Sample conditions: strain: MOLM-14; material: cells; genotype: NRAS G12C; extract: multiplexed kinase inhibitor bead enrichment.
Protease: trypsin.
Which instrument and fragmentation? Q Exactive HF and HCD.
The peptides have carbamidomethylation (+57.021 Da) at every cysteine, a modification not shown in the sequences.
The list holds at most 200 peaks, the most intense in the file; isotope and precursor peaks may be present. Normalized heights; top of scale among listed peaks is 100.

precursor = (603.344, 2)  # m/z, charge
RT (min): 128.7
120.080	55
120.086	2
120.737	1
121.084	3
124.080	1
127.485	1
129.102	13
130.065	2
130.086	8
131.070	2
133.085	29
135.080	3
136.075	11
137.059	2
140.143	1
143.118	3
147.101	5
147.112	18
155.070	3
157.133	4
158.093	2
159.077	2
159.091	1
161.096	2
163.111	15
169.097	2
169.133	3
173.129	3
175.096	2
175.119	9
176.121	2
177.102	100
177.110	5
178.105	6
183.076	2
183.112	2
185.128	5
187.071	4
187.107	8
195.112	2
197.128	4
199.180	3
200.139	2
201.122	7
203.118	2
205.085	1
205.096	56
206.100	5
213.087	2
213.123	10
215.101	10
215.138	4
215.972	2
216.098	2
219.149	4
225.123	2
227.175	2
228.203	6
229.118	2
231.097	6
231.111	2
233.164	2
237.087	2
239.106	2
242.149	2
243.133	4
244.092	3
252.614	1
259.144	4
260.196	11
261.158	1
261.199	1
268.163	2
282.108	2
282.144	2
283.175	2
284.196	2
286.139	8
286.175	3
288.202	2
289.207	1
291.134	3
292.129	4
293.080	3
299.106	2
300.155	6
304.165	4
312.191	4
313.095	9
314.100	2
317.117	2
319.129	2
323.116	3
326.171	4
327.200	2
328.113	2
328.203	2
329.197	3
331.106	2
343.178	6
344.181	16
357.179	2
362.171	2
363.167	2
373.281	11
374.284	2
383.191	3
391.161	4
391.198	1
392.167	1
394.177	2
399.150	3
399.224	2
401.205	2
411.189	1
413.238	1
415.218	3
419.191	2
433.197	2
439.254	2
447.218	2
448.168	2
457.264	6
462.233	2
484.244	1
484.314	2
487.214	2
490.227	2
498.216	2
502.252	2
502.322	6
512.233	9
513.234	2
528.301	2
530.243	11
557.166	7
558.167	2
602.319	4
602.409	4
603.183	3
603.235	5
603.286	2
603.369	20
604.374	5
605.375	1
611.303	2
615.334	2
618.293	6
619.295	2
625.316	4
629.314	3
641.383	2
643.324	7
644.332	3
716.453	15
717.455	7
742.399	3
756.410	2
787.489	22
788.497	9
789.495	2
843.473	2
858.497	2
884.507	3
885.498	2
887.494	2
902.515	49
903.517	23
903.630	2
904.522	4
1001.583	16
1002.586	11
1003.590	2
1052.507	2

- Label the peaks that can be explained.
  - 147.112: y1 +K
- 260.196: y2 +L
- 373.281: y3 +L
- 502.322: y4 +E
- 716.453: y6 +IT
- 787.489: y7 +A
- 902.515: y8 +D
- 1001.583: y9 +V
- 205.096: b2 +GF
- 304.165: b3 +V
- 419.191: b4 +D
- 490.227: b5 +A
- 129.102: y1-H2O
- 130.086: y1-NH3
- 484.314: y4-H2O
- 884.507: y8-H2O
- 885.498: y8-NH3
- 177.102: a2
- 391.198: a4
- 462.233: a5
- 157.133: AI-CO internal
- 159.077: DA-CO internal
- 185.128: AI internal
- 187.071: DA internal
- 187.107: VD-CO internal
- 197.128: IT-H2O internal
- 199.180: LL-CO internal
- 213.087: TE-H2O internal
- 215.101: VD internal
- 215.138: IT internal
- 225.123: EL-H2O internal
- 227.175: LL internal
- 231.097: TE internal
- 243.133: EL internal
- 268.163: AIT-H2O internal
- 286.139: VDA internal
- 286.175: AIT internal
- 300.155: DAI internal
- 326.171: ITE-H2O internal
- 344.181: ITE internal
- 362.171: FVD internal
- 399.224: VDAI internal
- 401.205: DAIT internal
- 415.218: AITE internal
- 457.264: ITEL internal
- 120.080: Imm-F
- 121.084: Imm-F isotope
- 178.105: a2 isotope
- 206.100: b2 isotope
- 261.199: y2 isotope
- 374.284: y3 isotope
- 717.455: y6 isotope
- 788.497: y7 isotope
- 789.495: y7 2nd isotope
- 903.517: y8 isotope
- 904.522: y8 2nd isotope
- 1002.586: y9 isotope
- 1003.590: y9 2nd isotope

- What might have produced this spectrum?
  GFVDAITELLK
Est. probability: 99%
Competing matches: none